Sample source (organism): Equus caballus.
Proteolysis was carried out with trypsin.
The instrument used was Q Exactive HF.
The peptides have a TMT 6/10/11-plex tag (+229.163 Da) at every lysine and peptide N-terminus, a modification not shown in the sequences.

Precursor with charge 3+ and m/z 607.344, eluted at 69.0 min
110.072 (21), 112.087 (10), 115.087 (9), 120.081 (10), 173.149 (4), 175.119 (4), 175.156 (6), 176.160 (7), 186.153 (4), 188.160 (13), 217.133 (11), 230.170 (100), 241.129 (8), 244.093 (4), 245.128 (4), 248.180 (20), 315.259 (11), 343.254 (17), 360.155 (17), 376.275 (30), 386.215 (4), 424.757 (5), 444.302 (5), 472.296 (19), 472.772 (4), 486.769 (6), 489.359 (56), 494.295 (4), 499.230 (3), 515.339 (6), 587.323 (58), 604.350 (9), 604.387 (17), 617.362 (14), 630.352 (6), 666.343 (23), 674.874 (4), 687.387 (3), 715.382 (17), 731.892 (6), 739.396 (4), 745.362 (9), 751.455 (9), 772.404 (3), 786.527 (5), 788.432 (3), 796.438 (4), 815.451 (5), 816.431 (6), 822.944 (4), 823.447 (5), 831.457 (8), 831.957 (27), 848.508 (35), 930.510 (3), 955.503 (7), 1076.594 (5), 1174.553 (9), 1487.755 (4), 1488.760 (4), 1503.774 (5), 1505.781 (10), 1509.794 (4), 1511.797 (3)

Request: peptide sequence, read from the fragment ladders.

Given a precursor m/z of 607.344 and a charge of 3+, the neutral mass equals 1819.010 Da.

y fragments, read from the C-terminus, starting with one water and one proton (19.018):
y1 376.275: +357.257 = K(+229.16)
y2 489.359: +113.084 = L/I
y3 604.387: +115.028 = D
y4 751.455: +147.068 = F
y5 848.508: +97.053 = P
From the last y ion up to MH+: 971.51 = a gap, left open

Beginning at a proton (1.007), read the b ions from the N-terminus:
b1 343.254: +342.247 = L/I with the terminal +229.16
b2 472.296: +129.042 = E
b3 587.323: +115.027 = D
b4 715.382: +128.059 = Q
b5 816.431: +101.049 = T

Between the cleavages of b 816.431 and y 848.508, by the precursor mass: 156.09 = R

The matched sequence, LEDQTRPFDLK, has a theoretical mass of 1819.025 Da. Telling L from I takes more than these masses.

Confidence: 99%
Fragment annotation: {"imm. R-NH3": 112.09, "imm. F": 120.08, "PF-CO internal": 217.13, "cleaved tag": 230.17, "DQ internal": 244.09, "PF internal": 245.13, "a1": 315.26, "b1": 343.25, "PFD internal": 360.16, "y1": 376.28, "QTR internal": 386.22, "y5²⁺": 424.76, "a2": 444.30, "b2": 472.30, "b6²⁺": 486.77, "y2": 489.36, "y6-NH3²⁺": 494.30, "b3": 587.32, "y3": 604.39, "y8²⁺": 617.36, "b9²⁺": 666.34, "y9²⁺": 674.87, "a4": 687.39, "b4": 715.38, "y10²⁺": 739.40, "y4": 751.46, "a5": 788.43, "b5": 816.43, "y5": 848.51, "b6-NH3": 955.50}